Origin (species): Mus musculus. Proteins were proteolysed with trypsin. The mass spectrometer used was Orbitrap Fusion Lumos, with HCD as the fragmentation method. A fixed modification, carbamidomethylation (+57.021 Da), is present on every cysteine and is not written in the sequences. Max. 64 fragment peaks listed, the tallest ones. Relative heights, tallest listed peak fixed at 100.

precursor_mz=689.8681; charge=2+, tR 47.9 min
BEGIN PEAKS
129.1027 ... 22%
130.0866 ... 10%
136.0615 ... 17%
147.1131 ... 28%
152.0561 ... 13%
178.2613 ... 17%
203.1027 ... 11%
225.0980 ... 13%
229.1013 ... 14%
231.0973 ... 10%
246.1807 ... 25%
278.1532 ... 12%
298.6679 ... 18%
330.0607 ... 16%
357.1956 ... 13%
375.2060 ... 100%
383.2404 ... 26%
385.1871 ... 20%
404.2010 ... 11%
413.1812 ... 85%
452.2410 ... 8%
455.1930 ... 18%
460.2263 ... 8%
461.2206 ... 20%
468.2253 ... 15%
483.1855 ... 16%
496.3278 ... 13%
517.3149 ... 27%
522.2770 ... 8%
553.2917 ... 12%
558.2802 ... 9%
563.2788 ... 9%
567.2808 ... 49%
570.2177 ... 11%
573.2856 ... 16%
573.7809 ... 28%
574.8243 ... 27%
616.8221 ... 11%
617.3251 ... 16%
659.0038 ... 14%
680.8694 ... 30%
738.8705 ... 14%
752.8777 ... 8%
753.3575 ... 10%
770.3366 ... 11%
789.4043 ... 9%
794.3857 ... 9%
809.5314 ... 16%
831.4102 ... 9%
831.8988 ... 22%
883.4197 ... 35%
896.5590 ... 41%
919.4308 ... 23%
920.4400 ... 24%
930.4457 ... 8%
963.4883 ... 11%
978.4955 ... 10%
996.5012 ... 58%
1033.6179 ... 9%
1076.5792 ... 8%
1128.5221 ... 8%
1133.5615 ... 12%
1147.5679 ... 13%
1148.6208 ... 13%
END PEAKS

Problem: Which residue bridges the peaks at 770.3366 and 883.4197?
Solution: Here the gap is 113.0831, a match for leucine or isoleucine (L/I) with its residue mass of 113.0841.

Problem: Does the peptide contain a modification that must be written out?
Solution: None.

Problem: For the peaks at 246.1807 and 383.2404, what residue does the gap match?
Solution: The gap comes to 137.0597. The residue that fits is histidine (H), residue mass 137.0589.

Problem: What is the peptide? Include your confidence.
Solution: TEDHSSLLLHVK - high, 99%

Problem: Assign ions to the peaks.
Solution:
  996.5012 b(9)
  567.2808 b(10)^2+
  896.5590 y(8)
  883.4197 b(8)
  680.8694 parent-18^2+
  147.1131 y(1)
  517.3149 y(9)^2+
  574.8243 y(10)^2+
  383.2404 y(3)
  246.1807 y(2)
  129.1027 y(1)-18
  455.1930 a(4)
  483.1855 b(4)
  809.5314 y(7)
  617.3251 b(11)^2+ iso1
  1148.6208 y(10)
  496.3278 y(4)
  225.0980 internal-HS
  1133.5615 b(10)
  203.1027 a(2)
  616.8221 b(11)^2+
  570.2177 b(5)
  770.3366 b(7)
  978.4955 b(9)-18
  130.0866 y(1)-17
  231.0973 b(2)
  1033.6179 y(9)
  558.2802 b(10)-18^2+

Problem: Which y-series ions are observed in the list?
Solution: y1, y2, y3, y4, y7, y8, y9 and y10.

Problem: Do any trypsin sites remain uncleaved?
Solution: Zero missed sites.